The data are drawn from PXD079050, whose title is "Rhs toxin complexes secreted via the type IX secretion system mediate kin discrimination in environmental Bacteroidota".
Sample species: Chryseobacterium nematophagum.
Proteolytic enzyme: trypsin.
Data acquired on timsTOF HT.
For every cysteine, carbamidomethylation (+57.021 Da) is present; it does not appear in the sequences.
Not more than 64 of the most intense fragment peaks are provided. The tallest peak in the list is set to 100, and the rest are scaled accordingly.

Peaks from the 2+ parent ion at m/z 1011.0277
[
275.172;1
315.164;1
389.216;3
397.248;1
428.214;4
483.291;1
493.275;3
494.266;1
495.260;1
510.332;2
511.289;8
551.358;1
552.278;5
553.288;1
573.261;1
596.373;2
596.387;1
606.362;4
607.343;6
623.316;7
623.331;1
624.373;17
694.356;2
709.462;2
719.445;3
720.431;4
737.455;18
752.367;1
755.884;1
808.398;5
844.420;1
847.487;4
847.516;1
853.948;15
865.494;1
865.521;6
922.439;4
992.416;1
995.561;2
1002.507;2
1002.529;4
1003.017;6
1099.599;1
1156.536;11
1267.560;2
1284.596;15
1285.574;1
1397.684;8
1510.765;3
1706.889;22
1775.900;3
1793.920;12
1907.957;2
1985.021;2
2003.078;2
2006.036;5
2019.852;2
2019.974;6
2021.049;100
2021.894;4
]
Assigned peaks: 275.172: y3 | 389.216: y4 | 552.278: y5 | 623.316: y6 | 694.356: y7 | 808.398: y9 | 922.439: y10 | 1156.536: y12 | 1284.596: y13 | 1397.684: y14 | 1510.765: y15 | 755.884: y15^2+ | 1706.889: y17 | 853.948: y17^2+ | 1793.920: y18 | 1907.957: y19 | 315.164: b3 | 511.289: b5 | 624.373: b6 | 737.455: b7 | 865.521: b8 | 1267.560: y13-17 | 1775.900: y18-18 | 493.275: b5-18 | 494.266: b5-17 | 606.362: b6-18 | 607.343: b6-17 | 719.445: b7-18 | 720.431: b7-17 | 847.516: b8-18 | 995.561: b9-17 | 483.291: a5 | 709.462: a7 | 1002.507: precursor-17^2+ | 2021.049: precursor | 397.248: int. SPVI | 551.358: int. PVIIQ
Plausible peptides:
#1 LNSPVIIQFSNGGAAYNAGK [0.99]
Modified residues: none
Molecular formula: C90H141N25O28
Calculated mass: 2020.0378 Da
Mass error: +1.5 ppm
Share of listed intensity explained: 85%
Bond coverage: 14 of 19
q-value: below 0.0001
Order taken from the database: P4-V5, F9-S10, A18-K20